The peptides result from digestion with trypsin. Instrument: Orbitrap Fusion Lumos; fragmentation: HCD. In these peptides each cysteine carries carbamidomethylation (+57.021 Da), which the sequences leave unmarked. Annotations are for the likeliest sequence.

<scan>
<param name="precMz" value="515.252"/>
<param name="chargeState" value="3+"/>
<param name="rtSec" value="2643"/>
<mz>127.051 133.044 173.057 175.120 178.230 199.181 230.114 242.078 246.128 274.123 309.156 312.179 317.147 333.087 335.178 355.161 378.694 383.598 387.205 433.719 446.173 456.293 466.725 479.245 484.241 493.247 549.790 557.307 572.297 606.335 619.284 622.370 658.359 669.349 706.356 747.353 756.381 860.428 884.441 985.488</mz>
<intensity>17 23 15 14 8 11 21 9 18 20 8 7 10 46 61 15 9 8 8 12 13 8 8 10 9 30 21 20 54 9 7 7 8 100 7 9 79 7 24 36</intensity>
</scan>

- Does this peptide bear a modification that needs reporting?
  No modifications to list.

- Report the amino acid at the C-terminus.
  Arginine [R].

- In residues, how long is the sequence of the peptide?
  13 amino acid residues.

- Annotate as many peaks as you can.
    175.120 y1 +R
  312.179 y2 +H
  572.297 y4 +PY
  669.349 y5 +P
  335.178 y5++
  756.381 y6 +S
  378.694 y6++
  884.441 y7 +Q
  985.488 y8 +T
  493.247 y8++
  549.790 y9++ +I
  606.335 y10++ +L
  173.057 b2 +GD
  333.087 b3 +C
  446.173 b4 +L
  433.719 y7-H2O++
  484.241 y8-H2O++
  230.114 internal TQ
  246.128 internal CL-CO
  274.123 internal CL
  317.147 internal TQS
  387.205 internal CLI
  133.044 immonium C(cam)

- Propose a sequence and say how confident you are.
  #1 GDCLITQSPPYHR (very high, 99%)

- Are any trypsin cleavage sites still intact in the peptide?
  Count: 0.